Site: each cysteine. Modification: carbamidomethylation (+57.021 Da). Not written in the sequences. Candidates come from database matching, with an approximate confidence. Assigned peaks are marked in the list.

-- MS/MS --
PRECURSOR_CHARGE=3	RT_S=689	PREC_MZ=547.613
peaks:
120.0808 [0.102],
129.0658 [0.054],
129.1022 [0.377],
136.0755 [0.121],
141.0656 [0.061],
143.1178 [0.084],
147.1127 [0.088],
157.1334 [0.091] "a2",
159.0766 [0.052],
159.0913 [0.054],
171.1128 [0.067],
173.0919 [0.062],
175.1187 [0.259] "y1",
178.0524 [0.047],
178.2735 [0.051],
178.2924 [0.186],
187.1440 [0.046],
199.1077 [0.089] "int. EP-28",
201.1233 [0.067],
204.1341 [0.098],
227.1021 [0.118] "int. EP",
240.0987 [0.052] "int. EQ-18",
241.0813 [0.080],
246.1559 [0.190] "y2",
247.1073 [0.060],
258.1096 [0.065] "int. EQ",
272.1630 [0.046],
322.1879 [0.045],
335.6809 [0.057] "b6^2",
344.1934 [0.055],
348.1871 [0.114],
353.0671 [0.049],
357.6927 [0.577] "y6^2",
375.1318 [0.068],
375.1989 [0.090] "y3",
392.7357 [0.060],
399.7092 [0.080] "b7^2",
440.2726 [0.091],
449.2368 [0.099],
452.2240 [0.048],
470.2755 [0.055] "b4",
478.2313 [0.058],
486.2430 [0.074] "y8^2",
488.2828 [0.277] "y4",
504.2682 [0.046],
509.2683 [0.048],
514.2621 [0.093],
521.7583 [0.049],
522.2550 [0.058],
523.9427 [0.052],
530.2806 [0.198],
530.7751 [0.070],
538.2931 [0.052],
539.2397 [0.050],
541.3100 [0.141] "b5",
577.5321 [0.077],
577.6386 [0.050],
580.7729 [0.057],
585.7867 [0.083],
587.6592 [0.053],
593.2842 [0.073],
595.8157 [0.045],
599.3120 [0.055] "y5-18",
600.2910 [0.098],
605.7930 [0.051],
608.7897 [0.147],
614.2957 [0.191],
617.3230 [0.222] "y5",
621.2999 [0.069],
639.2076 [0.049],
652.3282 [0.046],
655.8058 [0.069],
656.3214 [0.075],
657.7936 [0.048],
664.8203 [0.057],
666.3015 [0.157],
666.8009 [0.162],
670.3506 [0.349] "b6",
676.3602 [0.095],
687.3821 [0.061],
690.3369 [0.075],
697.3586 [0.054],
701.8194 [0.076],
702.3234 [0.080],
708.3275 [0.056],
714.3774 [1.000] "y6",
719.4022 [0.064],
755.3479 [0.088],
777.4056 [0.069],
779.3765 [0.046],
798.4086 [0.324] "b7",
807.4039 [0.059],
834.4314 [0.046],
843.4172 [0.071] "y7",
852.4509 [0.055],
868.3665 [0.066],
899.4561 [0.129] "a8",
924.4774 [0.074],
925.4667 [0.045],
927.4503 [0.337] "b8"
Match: ALREAEQEPELEAR (confidence 99%)
Calculated mass: 1639.8166 Da; Explained intensity: 44%; Residues whose order the peaks leave open: A1-E4

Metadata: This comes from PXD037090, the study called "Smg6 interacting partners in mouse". The sample was sourced from Mus musculus. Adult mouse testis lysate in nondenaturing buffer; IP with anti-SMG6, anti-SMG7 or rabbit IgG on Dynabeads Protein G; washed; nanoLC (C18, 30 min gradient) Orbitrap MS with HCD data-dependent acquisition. Recorded for this sample: material: chromatoid body from testis; genotype: Smg6 germ-cell conditional knockout (Ngn3-Cre); extract: DDX4 immunoprecipitation (chromatoid body isolation). Protein cleavage by trypsin. MS/MS on LTQ Orbitrap Elite, fragmentation by HCD.